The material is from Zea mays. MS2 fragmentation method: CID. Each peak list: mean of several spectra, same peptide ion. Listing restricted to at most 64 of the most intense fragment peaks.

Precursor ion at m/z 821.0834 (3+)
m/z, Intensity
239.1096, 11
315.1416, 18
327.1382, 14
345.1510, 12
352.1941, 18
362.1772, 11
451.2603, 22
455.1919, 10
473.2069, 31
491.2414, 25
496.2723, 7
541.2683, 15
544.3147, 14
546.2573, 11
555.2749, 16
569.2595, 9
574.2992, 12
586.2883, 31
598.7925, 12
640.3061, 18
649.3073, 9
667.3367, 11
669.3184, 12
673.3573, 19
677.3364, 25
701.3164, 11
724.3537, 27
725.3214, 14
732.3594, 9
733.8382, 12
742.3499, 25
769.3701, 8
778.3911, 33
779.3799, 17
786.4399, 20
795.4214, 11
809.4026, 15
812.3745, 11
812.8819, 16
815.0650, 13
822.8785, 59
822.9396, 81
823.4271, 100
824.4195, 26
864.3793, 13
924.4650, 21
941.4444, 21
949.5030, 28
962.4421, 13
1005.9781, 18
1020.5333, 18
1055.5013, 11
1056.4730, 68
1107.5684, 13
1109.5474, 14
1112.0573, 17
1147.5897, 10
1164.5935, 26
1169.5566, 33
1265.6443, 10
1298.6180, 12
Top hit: THIVTDGVTGQSTGSAYIEFLHK
Certainty: confident, 99%
Alternative assignments: none found
Mods: none
Chemical formula: C109H169N29O36
Backbone bonds with an ion: 17 of 22
Peak identities: 239.1096 -> b_2; 352.1941 -> b_3; 451.2603 -> b_4; 491.2414 -> b_10^2+; 544.3147 -> y_4; 546.2573 -> b_11-H2O^2+; 555.2749 -> b_11^2+; 598.7925 -> b_12^2+; 640.3061 -> b_13-H2O^2+; 649.3073 -> b_13^2+; 667.3367 -> b_6; 669.3184 -> b_14-NH3^2+; 673.3573 -> y_5; 724.3537 -> b_7; 732.3594 -> y_13-NH3^2+; 769.3701 -> y_14^2+; 786.4399 -> y_6; 795.4214 -> a_8; 815.0650 -> precursor-H2O^3+; 823.4271 -> b_8; 824.4195 -> b_8 M+1; 924.4650 -> b_9; 949.5030 -> y_7; 1005.9781 -> y_19^2+; 1020.5333 -> y_8; 1055.5013 -> y_20^2+; 1107.5684 -> y_9; 1109.5474 -> b_11; 1112.0573 -> y_21^2+; 1164.5935 -> y_10; 1265.6443 -> y_11